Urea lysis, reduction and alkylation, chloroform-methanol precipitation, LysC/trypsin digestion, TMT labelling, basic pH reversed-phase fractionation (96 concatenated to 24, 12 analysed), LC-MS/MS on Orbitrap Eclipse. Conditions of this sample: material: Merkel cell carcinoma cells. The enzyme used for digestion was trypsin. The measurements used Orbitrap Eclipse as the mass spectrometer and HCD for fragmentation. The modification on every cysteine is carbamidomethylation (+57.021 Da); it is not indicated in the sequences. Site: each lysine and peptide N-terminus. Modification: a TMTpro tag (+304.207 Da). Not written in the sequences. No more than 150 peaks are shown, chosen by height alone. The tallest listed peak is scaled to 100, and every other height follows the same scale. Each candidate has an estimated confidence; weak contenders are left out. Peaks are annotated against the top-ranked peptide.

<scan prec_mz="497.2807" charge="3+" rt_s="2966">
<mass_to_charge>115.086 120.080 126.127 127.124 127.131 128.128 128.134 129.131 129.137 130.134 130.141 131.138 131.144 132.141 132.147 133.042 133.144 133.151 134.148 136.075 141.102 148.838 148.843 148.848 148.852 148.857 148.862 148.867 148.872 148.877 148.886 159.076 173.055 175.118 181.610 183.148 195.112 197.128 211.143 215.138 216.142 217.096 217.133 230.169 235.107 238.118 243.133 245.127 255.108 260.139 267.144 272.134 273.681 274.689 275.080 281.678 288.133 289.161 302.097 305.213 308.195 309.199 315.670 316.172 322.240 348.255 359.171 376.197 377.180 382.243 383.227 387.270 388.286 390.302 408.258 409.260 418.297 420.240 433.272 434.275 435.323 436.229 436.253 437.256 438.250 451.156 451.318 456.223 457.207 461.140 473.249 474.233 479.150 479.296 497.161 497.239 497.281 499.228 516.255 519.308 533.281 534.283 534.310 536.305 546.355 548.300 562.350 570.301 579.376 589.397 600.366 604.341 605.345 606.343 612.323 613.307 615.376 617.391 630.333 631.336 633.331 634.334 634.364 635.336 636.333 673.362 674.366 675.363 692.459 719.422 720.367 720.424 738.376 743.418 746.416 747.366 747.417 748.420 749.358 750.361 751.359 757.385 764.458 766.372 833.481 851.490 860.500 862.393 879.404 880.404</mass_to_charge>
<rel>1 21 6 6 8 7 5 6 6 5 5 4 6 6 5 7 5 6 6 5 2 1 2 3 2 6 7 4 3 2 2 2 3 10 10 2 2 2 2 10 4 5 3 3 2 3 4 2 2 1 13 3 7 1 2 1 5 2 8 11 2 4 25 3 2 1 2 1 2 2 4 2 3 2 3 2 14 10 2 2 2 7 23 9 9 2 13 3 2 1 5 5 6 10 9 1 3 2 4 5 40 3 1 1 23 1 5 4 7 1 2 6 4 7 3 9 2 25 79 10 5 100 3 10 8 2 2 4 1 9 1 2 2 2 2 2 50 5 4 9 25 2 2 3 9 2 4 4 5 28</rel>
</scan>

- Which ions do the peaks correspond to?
  175.12 (y1 +R), 289.16 (y2 +N), 436.23 (y3 +F), 533.28 (y4 +P), 267.14 (y4^2), 630.33 (y5 +P), 315.67 (y5^2), 743.42 (y6 +I), 420.24 (b1 +D), 519.31 (b2 +V), 634.33 (b3 +D), 747.42 (b4 +L), 860.50 (b5 +I), 272.13 (y2-NH3), 516.26 (y4-NH3), 613.31 (y5-NH3), 606.34 (a3), 719.42 (a4), 497.28 (precursor^3), 183.15 (int(IP-CO)), 195.11 (int(PP)), 211.14 (int(IP)), 217.13 (int(PF-CO)), 245.13 (int(PF)), 308.20 (int(IPP)), 359.17 (int(PFN)), 456.22 (int(PPFN)), 120.08 (immonium F), 305.21 (whole tag), 126.13 (reporter ion), 127.12 (reporter ion), 127.13 (reporter ion), 128.13 (reporter ion), 128.13 (reporter ion), 129.13 (reporter ion), 129.14 (reporter ion), 130.13 (reporter ion), 130.14 (reporter ion), 131.14 (reporter ion), 131.14 (reporter ion), 132.14 (reporter ion), 132.15 (reporter ion), 133.14 (reporter ion), 133.15 (reporter ion), 134.15 (reporter ion), 316.17 (y5^2+i), 534.28 (y4+i), 631.34 (y5+i), 635.34 (b3+i), 720.42 (a4+i), 748.42 (b4+i)

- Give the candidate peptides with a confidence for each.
  DVDLIPPFNR [confident]